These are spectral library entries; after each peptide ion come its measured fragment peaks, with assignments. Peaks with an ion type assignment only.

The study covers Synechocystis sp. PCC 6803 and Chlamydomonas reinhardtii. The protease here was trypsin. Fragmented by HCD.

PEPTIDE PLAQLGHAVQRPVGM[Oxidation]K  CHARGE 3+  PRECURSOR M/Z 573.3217
[129.102,99] y1-H2O
[147.113,90] y1
[183.149,1000] a2
[195.088,61] int GH
[200.103,106] int AQ
[211.144,422] b2
[282.180,71] b3
[313.187,106] int LAQ
[359.207,113] b7++
[394.724,89] b8++
[410.239,112] b4
[547.291,98] y5
[551.988,129] p-CH4SO+++
[566.322,141] y11-CH4SO++
[569.810,198] y10++
[598.321,240] y11++
[622.864,122] y12-CH4SO++
[654.864,166] y12++
[686.894,72] y13-CH4SO++
[703.392,57] y6
[710.381,213] y13-NH3++
[712.912,60] b14++
[718.894,80] y13++
[722.410,421] y14-CH4SO++
[754.410,496] y14++
[767.451,73] y7-CH4SO
[778.954,196] y15-CH4SO++
[779.454,247] y15-CH4SO++ isotope
[802.435,66] y15-NH3++
[810.953,201] y15++
[811.457,244] y15++ isotope
[866.517,121] y8-CH4SO
[930.515,152] y8
[937.554,156] y9-CH4SO
[1001.555,133] y9
[1131.636,84] y11-CH4SO
[1195.631,78] y11
[1308.716,62] y12
Reliability: 0.99

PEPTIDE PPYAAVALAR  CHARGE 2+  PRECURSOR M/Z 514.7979
[136.076,231] Imm-Y
[175.119,163] y1
[195.112,59] b2
[233.128,480] int PY-CO
[261.124,251] int PY
[332.160,128] int PYA
[358.175,54] b3
[403.198,91] int PYAA
[430.277,146] y4
[466.272,280] y9++
[529.346,213] y5
[600.383,363] y6
[670.352,63] b7
[671.418,1000] y7
[834.481,755] y8
[931.533,909] y9
Reliability: 0.99

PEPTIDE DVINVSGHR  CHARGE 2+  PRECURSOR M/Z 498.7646
[175.119,234] y1
[187.108,857] a2
[215.103,502] b2
[228.134,170] int IN
[328.187,109] b3
[391.717,118] y7++
[456.231,520] y4
[555.298,306] y5
[652.313,145] y6-NH3
[669.341,1000] y6
[782.426,628] y7
Reliability: 0.95

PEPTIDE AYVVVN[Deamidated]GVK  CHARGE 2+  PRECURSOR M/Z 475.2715
[129.102,86] y1-H2O
[136.075,915] Imm-Y
[147.113,110] y1
[171.149,147] int VV-CO
[199.144,105] int VV
[207.113,1000] a2
[235.108,543] b2
[272.124,102] int VN[Deamidated]G
[303.202,315] y3
[334.175,110] b3
[371.192,75] int VVN[Deamidated]G
[418.229,477] y4
[517.296,415] y5
[616.366,518] y6
[715.434,576] y7
Reliability: 0.99

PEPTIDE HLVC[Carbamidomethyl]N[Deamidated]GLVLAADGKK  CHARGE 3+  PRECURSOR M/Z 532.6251
[129.102,421] y1-H2O
[251.151,230] b2
[332.227,207] y3
[518.293,254] y5
[589.328,1000] y6
[682.297,647] b6
[702.414,784] y7
[795.381,841] b7
[894.449,379] b8
Reliability: 0.95